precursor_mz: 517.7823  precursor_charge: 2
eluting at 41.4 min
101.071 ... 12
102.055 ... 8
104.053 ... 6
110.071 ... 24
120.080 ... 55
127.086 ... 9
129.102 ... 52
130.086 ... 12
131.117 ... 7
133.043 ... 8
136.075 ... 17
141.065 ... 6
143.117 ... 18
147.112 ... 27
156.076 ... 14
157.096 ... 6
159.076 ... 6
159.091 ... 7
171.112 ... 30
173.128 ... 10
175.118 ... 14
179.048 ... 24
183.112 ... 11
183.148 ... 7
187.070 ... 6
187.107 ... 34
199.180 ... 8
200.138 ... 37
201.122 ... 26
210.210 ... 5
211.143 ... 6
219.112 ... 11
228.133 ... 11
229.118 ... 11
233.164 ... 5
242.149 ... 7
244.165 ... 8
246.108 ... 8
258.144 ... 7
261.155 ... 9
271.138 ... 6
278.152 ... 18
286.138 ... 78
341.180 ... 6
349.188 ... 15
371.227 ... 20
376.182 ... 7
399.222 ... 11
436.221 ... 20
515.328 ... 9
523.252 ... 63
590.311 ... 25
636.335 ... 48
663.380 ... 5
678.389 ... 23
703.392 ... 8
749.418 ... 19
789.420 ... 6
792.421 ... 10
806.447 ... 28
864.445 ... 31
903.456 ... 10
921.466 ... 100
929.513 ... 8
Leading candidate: IGDLISSAMK
Probability correct: 99%
Modified residues: none | Molecular formula: C44H79N11O15S | Error: +2.2 ppm | Share of listed intensity explained: 57% | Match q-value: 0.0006 | From protein: 60 kDa heat shock protein, mitochondrial-like (LOC116296731, A0A6P8HZE9) | Neutral mass: 1033.550 Da
Marked peaks:
imm M 104.053
y1-H2O 129.102
y1-NH3 130.086
internal SA-H2O 141.065
a2 143.117
y1 147.112
internal SA 159.076
b2 171.112
internal IS-CO 173.128
internal IS-H2O 183.112
internal IS 201.122
internal DL 229.118
internal SSA 246.108
a3 258.144
y2 278.152
b3 286.138
y3 349.188
a4 371.227
b4 399.222
y4 436.221
y5 523.252
y6 636.335
y7 749.418
y8 864.445
y9-H2O 903.456
y9 921.466

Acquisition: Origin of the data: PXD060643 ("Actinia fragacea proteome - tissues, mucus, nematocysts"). Species sampled: Actinia fragacea. The protein sample was treated with trypsin for digestion. Which instrument? Q Exactive HF.